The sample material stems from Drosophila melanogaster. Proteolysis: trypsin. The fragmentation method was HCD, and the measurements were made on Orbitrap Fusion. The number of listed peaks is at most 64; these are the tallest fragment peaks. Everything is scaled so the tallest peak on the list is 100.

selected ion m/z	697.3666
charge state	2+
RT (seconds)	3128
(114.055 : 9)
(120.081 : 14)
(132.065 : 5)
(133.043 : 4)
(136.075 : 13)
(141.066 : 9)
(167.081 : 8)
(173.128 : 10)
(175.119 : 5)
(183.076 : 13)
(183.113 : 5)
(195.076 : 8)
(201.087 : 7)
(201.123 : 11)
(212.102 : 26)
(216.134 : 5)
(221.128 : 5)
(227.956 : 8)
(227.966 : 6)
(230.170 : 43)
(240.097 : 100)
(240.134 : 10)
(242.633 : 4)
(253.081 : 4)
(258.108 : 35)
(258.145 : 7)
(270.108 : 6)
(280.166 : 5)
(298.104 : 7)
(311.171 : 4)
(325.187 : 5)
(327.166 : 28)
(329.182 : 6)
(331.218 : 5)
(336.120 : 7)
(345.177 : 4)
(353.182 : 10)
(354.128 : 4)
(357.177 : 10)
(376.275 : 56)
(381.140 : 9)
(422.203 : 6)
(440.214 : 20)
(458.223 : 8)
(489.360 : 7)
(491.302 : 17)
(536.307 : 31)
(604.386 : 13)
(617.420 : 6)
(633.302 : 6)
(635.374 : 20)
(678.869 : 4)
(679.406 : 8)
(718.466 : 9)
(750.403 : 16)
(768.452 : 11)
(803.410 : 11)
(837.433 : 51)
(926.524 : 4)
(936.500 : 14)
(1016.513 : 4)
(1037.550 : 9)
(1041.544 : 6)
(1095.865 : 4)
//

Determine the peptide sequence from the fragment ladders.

Since the precursor at m/z 697.3666 has charge 2+, its neutral mass is 1392.719 Da.

y-ion ladder, read starting at the C-terminus, from H2O plus a proton (19.018):
y1 376.275: +357.257 = K(+229.16)
y2 536.307: +160.032 = C(+57.02)
y3 635.374: +99.067 = V
y4 750.403: +115.029 = D
y5 837.433: +87.030 = S
y6 936.500: +99.067 = V
y7 1037.550: +101.050 = T
Subtract the last y ion from the whole peptide (MH+): 356.18 = an unresolved gap

b fragments, read from the N-terminus, starting with one proton (1.007):
b1 114.055: +113.048 = A with the terminal +42.01
b2 201.087: +87.032 = S
b3 258.108: +57.021 = G
b4 357.177: +99.069 = V
b5 458.223: +101.046 = T

Match = [+42.0106]-ASGVTVSDVC[+57.0215]K[+229.1629], mass (calc.) = 1392.712 Da.

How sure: 99%
Peak identities: 376.275 [y(1)], 536.307 [y(2)], 635.374 [y(3)], 750.403 [y(4)], 837.433 [y(5)], 936.500 [y(6)], 1037.550 [y(7)], 114.055 [b(1)], 201.087 [b(2)], 258.108 [b(3)], 357.177 [b(4)], 458.223 [b(5)], 183.076 [b(2)-H2O], 240.097 [b(3)-H2O], 440.214 [b(5)-H2O], 329.182 [a(4)], 173.128 [internal VT-CO], 183.113 [internal VT-H2O], 201.123 [internal VT], 240.134 [internal GVT-H2O], 258.145 [internal GVT], 345.177 [internal SGVT], 133.043 [imm(C(cam))], 230.170 [intact tag]